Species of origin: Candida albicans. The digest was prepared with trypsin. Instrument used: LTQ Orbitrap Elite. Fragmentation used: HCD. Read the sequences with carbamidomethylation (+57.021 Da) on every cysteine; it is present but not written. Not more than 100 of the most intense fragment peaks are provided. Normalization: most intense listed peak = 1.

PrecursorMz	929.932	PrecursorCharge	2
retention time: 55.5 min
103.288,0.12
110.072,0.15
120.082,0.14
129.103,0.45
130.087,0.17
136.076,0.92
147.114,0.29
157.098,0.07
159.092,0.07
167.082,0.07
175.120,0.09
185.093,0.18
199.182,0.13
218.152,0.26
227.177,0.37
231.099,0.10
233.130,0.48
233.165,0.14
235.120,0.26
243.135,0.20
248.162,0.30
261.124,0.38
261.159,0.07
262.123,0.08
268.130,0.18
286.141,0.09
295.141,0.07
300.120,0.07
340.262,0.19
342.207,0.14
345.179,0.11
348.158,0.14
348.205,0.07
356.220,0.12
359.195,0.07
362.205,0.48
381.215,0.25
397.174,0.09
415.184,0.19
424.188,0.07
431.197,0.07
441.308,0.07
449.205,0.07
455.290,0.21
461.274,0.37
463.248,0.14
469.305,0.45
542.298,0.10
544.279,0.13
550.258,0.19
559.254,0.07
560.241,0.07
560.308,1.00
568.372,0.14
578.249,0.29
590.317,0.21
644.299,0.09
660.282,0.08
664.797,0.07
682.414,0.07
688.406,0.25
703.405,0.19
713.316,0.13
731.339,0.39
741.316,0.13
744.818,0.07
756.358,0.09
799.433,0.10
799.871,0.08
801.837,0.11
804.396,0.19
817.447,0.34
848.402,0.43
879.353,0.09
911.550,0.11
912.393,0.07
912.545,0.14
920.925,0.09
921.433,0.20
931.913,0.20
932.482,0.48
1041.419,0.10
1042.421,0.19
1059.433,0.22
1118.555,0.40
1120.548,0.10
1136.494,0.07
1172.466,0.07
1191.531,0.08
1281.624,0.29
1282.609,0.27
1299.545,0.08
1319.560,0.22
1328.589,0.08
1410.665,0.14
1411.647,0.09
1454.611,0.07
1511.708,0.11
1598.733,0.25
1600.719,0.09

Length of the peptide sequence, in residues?
It contains 15 residues.

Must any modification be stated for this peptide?
No, there is none to report.

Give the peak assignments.
- y1-H2O, 129.10
- y1-NH3, 130.09
- immonium Y, 136.08
- y1, 147.11
- internal PS-CO, 157.10
- immonium W, 159.09
- internal PS-H2O, 167.08
- internal PS, 185.09
- internal TE, 231.10
- a2, 233.13
- y2, 248.16
- b2, 261.12
- internal PST-H2O, 268.13
- internal PST, 286.14
- b3, 348.16
- y3-NH3, 359.20
- internal PSTE, 415.18
- b4-H2O, 431.20
- b4, 449.21
- y5-H2O, 542.30
- a5, 550.26
- internal WDEK, 559.25
- b5-H2O, 560.24
- y5, 560.31
- b5, 578.25
- y6, 688.41
- a6, 713.32
- b6, 741.32
- y12^2, 756.36
- y7-H2O, 799.43
- y13^2, 799.87
- y7, 817.45
- y14^2, 848.40
- p-H2O^2, 920.93
- y8, 932.48
- b8, 1042.42
- y9, 1118.56
- y10, 1281.62
- y11, 1410.67
- y12, 1511.71
- y13, 1598.73

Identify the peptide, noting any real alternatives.
YPSTEYWDEKPSQTK (confidence 99%)

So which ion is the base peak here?
It is y5 at m/z 560.308: the last 5 residues (PSQTK), charge 1+.

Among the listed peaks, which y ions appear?
y1, y2, y5, y6, y7, y8, y9, y10, y11, y12, y13 and y14.

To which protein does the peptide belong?
Ifg3p (IFG3, A0A1D8PMX7), residues 92 to 106.

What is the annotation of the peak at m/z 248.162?
m/z 248.162 is y2: the last 2 residues (TK), charge 1+.